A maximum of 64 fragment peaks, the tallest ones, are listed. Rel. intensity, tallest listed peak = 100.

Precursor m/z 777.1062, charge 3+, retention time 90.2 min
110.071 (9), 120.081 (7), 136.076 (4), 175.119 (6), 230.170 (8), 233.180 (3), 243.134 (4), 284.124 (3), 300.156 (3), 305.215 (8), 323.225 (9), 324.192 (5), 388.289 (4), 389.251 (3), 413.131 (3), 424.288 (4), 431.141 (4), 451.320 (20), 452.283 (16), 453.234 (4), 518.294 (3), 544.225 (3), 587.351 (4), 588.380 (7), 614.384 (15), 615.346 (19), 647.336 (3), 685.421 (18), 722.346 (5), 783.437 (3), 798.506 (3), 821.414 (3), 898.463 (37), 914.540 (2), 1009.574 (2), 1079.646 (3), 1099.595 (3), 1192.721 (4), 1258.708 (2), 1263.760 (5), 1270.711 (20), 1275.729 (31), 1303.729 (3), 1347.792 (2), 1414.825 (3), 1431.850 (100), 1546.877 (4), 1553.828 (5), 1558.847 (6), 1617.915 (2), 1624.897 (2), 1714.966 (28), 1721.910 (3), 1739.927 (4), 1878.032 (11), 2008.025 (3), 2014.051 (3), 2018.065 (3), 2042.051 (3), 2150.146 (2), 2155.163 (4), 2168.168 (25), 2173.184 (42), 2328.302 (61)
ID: (+304.21)-FYPADPAALK(+304.21)EEITR (99%)
Modified residues: a TMTpro tag on the N-terminus and a TMTpro tag on K10 | Chemical formula: C95[13C]14H171N21[15N]4O30 | Precursor error: -0.3 ppm | Cleavages seen: 12 of 14 | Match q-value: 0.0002 | Measured neutral mass: 2328.297 Da | Residues the ladder does not order: P6-A7, I13-T14
Explained peaks: 175.119 is y1 | 389.251 is y3 | 518.294 is y4 | 647.336 is y5 | 1079.646 is y6 | 1192.721 is y7 | 1263.760 is y8 | 1431.850 is y10 | 1546.877 is y11 | 1617.915 is y12 | 1714.966 is y13 | 1878.032 is y14 | 452.283 is b1 | 615.346 is b2 | 783.437 is b4 | 898.463 is b5 | 1414.825 is y10-17 | 424.288 is a1 | 587.351 is a2 | 243.134 is int EI | 284.124 is int PAD | 120.081 is Imm-F | 136.076 is Imm-Y | 305.215 is whole tag

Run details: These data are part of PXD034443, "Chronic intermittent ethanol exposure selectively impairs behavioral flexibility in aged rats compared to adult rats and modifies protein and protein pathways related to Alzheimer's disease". The sample is from Rattus norvegicus. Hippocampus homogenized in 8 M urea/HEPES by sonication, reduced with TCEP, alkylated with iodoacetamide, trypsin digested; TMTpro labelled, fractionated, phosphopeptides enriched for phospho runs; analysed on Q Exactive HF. Sample conditions: material: hippocampus; time: young adult (8 weeks old at start); tmt mix: ethanol gavage and water gavage rats; fraction: 8. The proteins underwent trypsin digestion. Tandem mass spectra were obtained on Q Exactive HF.